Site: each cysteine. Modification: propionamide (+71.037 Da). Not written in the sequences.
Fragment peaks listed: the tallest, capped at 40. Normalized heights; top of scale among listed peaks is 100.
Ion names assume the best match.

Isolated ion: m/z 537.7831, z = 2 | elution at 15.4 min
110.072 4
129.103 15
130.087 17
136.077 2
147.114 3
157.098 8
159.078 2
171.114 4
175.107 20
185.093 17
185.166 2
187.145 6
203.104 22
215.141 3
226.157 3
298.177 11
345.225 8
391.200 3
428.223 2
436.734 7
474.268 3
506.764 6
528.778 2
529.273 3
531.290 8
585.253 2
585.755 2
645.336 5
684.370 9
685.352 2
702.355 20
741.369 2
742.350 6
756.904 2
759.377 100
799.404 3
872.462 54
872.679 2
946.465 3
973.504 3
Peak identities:
759.377  y8
872.462  y9
203.104  b2
702.355  y7
175.107  a2
185.093  b2-H2O
298.177  b3-H2O
531.290  y5
345.225  y3
436.734  y9++
187.145  internal TL-CO
742.350  y8-NH3
645.336  y6
171.114  internal LG
529.273  parent-NH3++
215.141  internal TL
973.504  y10
474.268  y4
741.369  y8-H2O
428.223  y9-NH3++
528.778  parent-H2O++
Call: TTLGGNGEGLR (prob. 0.99)
Modified residues: none; Elemental formula: C43H75N15O17; Theoretical neutral mass: 1073.5465 Da; Error: +4.8 ppm; Explained intensity: 77%; Termini: one end was not made by the enzyme

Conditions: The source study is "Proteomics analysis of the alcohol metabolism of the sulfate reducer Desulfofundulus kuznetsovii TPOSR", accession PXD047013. Biological source: Desulfofundulus sp. TPOSR. Sample details: strain: TPOSR (DSM 110707); genome: GCF_011393055.1; material: cells; treatment: lactate (20 mM) as electron donor; time: mid-exponential phase. Proteins were digested with trypsin. The mass spectrometer used was Orbitrap Exploris 480, with HCD as the fragmentation method.